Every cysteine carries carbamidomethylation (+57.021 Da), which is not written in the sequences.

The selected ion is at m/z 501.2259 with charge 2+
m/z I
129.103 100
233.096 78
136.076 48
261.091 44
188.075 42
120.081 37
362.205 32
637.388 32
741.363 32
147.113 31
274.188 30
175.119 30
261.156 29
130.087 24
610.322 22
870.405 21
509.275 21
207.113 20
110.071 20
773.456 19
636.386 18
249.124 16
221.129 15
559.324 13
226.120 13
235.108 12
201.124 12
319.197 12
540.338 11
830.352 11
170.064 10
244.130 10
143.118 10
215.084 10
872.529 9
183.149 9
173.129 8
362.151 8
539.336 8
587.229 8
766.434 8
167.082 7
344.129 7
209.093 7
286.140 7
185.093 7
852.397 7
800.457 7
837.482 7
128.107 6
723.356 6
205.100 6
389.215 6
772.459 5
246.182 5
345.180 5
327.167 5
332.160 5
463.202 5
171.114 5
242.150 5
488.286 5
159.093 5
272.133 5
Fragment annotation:
m/z 147.113: y1
m/z 261.156: y2
m/z 362.205: y3
m/z 509.275: y4
m/z 610.322: y5
m/z 741.363: y6
m/z 870.405: y7
m/z 261.091: b2
m/z 129.103: y1-18
m/z 130.087: y1-17
m/z 244.130: y2-17
m/z 345.180: y3-17
m/z 723.356: y6-18
m/z 852.397: y7-18
m/z 233.096: a2
m/z 120.081: imm F
Call: MEMTFTNK
Assignment confidence: 99%
Other candidates: none found
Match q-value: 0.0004
Neutral mass: 1000.437 Da
Order not fixed by the main ion series: none

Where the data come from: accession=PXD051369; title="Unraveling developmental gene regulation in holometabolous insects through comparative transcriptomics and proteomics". Organism: Bombyx mori. Conditions of this sample: material: whole animal; time: pupa, day 3 post-pupation; stage: pupa. Protease used: trypsin. Instrument used: Orbitrap Exploris 480. Fragmentation used: HCD.